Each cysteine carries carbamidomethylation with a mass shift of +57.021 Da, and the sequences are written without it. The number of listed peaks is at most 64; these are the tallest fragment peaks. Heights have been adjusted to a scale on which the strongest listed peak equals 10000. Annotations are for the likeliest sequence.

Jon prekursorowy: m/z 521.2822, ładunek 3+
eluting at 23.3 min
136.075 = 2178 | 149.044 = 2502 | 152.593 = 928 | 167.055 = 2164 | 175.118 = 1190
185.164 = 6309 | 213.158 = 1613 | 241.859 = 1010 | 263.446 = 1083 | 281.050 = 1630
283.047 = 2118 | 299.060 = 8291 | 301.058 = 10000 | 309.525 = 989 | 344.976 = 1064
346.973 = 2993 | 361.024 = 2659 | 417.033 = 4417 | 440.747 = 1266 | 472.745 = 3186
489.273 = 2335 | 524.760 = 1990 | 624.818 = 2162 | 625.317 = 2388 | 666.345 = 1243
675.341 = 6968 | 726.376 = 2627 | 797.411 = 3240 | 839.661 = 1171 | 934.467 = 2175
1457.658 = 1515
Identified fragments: 175.12 (y1 +R), 726.38 (y6), 797.41 (y7 +A), 934.47 (y8 +H), 524.76 (y9++ +N), 624.82 (y11++ +TV), 675.34 (y12++ +T), 213.16 (b2 +LV), 185.16 (a2), 625.32 (y11++ M+1)
Putative IDs:
- LVTTVNHAFTTTTR (prob. 0.99)
Molecular formula: C68H112N20O22; Calculated mass: 1560.8260 Da; Precursor mass error: -0.8 ppm; Share of listed intensity explained: 36%; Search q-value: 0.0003; Neutral mass: 1560.825 Da; Order not fixed by the main ion series: L1-V2, T4-V5, F9-T13

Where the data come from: The sample was obtained from Mycolicibacterium smegmatis. Recorded for this sample: material: cells; genotype: wild type (untagged); time: stationary phase (24 h); medium: Middlebrook 7H9 with 0.2% glycerol and 0.05% Tween 80; extract: anti-FLAG immunoprecipitation eluate. The digesting enzyme was trypsin. The mass spectrometer used was Orbitrap Fusion Lumos, with HCD as the fragmentation method.